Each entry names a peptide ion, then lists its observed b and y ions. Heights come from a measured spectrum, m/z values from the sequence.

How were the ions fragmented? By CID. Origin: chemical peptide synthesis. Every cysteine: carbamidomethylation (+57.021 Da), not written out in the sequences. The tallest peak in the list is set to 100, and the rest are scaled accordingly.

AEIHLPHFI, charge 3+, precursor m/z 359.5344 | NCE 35
132.102	1	y_1
201.087	16	b_2
226.119	3	b_4 2+
257.145	1	y_4 2+
279.170	5	y_2
282.661	5	b_5 2+
313.687	8	y_5 2+
314.171	8	b_3
331.187	2	b_6 2+
382.216	7	y_6 2+
399.716	9	b_7 2+
416.229	2	y_3
438.758	100	y_7 2+
451.230	9	b_4
473.251	7	b_8 2+
503.279	40	y_8 2+
513.282	13	y_4
564.314	1	b_5
626.366	5	y_5
661.367	1	b_6
763.425	1	y_6
798.426	1	b_7

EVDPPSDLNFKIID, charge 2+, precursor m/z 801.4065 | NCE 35
229.118	1	b_2
247.129	2	y_2
344.145	1	b_3
360.213	2	y_3
441.198	1	b_4
488.308	5	y_4
489.269	1	y_8 2+
532.785	1	y_9 2+
538.251	1	b_5
581.311	1	y_10 2+
621.804	3	b_11 2+
625.283	2	b_6
629.838	100	y_11 2+
635.376	3	y_5
678.346	22	b_12 2+
687.351	16	y_12 2+
734.888	67	b_13 2+
740.310	3	b_7
749.419	4	y_6
853.394	3	b_8
862.503	3	y_7
967.437	2	b_9
977.530	2	y_8
1064.562	1	y_9
1114.505	6	b_10
1161.615	3	y_10
1242.600	4	b_11
1258.668	11	y_11
1355.684	8	b_12
1373.695	3	y_12
1468.768	1	b_13

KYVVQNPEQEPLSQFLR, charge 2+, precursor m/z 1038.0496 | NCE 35
288.203	1	y_2
292.166	1	b_2
391.234	3	b_3
435.271	3	y_3
490.302	6	b_4
495.274	1	y_8 2+
543.783	1	b_9 2+
559.304	1	y_9 2+
563.330	3	y_4
608.304	1	b_10 2+
618.361	7	b_5
623.825	1	y_10 2+
650.362	7	y_5
672.351	1	y_11 2+
713.372	1	b_12 2+
729.373	1	y_12 2+
732.404	11	b_6
763.446	2	y_6
793.402	1	y_13 2+
829.457	1	b_7
842.936	2	y_14 2+
860.499	50	y_7
892.471	1	y_15 2+
894.452	1	b_15 2+
950.994	1	b_16 2+
958.499	5	b_8
974.002	2	y_16 2+
989.541	18	y_8
1086.558	6	b_9
1117.600	12	y_9
1215.600	20	b_10
1246.643	5	y_10
1312.653	1	b_11
1343.695	100	y_11
1425.737	3	b_12
1457.738	39	y_12
1512.769	2	b_13
1585.797	18	y_13
1640.828	2	b_14
1684.865	14	y_14
1783.934	3	y_15
1787.896	1	b_15
1900.980	3	b_16
1946.997	1	y_16

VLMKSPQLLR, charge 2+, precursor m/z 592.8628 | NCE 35
175.119	2	y_1
213.160	13	b_2
280.167	1	b_5 2+
288.203	3	y_2
328.694	1	b_6 2+
344.200	5	b_3
357.219	2	y_6 2+
392.723	1	b_7 2+
401.287	4	y_3
421.266	17	y_7 2+
449.265	2	b_8 2+
472.295	12	b_4
486.787	62	y_8 2+
505.807	2	b_9 2+
529.346	7	y_4
543.329	24	y_9 2+
559.327	18	b_5
626.398	50	y_5
656.380	2	b_6
713.430	100	y_6
784.439	3	b_7
841.525	32	y_7
897.523	2	b_8
972.566	23	y_8
1010.607	5	b_9
1085.650	1	y_9

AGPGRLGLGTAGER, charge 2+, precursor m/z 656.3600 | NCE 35
226.119	4	b_3
283.140	4	b_4
304.162	1	y_2
305.177	1	b_7 2+
352.190	3	y_7 2+
361.183	8	y_3
390.230	1	b_9 2+
432.220	12	y_4
437.243	2	y_9 2+
439.241	35	b_5
476.272	3	b_11 2+
504.783	1	b_12 2+
515.294	9	y_10 2+
533.268	10	y_5
543.804	4	y_11 2+
552.325	7	b_6
590.289	45	y_6
592.331	30	y_12 2+
609.347	9	b_7
620.841	10	y_13 2+
703.373	17	y_7
722.431	23	b_8
760.395	83	y_8
779.452	10	b_9
873.479	100	y_9
880.500	16	b_10
951.537	29	b_11
1008.559	16	b_12
1029.580	1	y_10
1086.601	2	y_11
1137.601	83	b_13
1240.676	1	y_13

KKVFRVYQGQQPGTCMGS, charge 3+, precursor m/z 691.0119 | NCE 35
252.171	1	b_4 2+
257.197	1	b_2
294.112	2	y_3
330.221	1	b_5 2+
356.266	1	b_3
379.755	1	b_6 2+
454.142	4	y_4
461.287	1	b_7 2+
503.334	1	b_4
525.316	4	b_8 2+
553.827	2	b_9 2+
555.190	2	y_5
612.212	5	y_6
617.856	14	b_10 2+
659.435	4	b_5
681.886	100	b_11 2+
709.264	33	y_7
730.412	3	b_12 2+
758.923	9	b_13 2+
784.851	1	y_14 2+
809.447	21	b_14 2+
837.323	2	y_8
858.385	1	y_15 2+
889.462	29	b_15 2+
921.567	1	b_7
954.982	27	b_16 2+
965.382	1	y_9
971.967	7	y_17 2+
983.493	6	b_17 2+
1022.403	1	y_10
1049.625	1	b_8
1106.647	1	b_9
1150.462	1	y_11
1234.705	1	b_10
1313.525	1	y_12
1362.764	1	b_11

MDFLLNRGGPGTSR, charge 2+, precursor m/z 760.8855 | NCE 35
247.075	1	b_2
262.151	1	y_2
316.162	1	y_7 2+
363.199	1	y_3
394.143	3	b_3
394.212	3	y_8 2+
420.220	1	y_4
451.234	1	y_9 2+
474.242	1	b_8 2+
507.227	2	b_4
517.273	2	y_5
551.279	1	b_10 2+
564.318	1	y_11 2+
574.294	2	y_6
579.790	1	b_11 2+
620.311	2	b_5
630.314	1	b_12 2+
631.316	9	y_7
637.852	100	y_12 2+
673.830	1	b_13 2+
695.365	1	y_13 2+
734.354	1	b_6
787.417	1	y_8
890.455	3	b_7
901.460	1	y_9
947.477	1	b_8
1004.498	3	b_9
1014.544	1	y_10
1101.551	1	b_10
1127.628	1	y_11
1158.572	1	b_11
1259.620	1	b_12
1274.696	1	y_12
1346.652	2	b_13
1389.723	1	y_13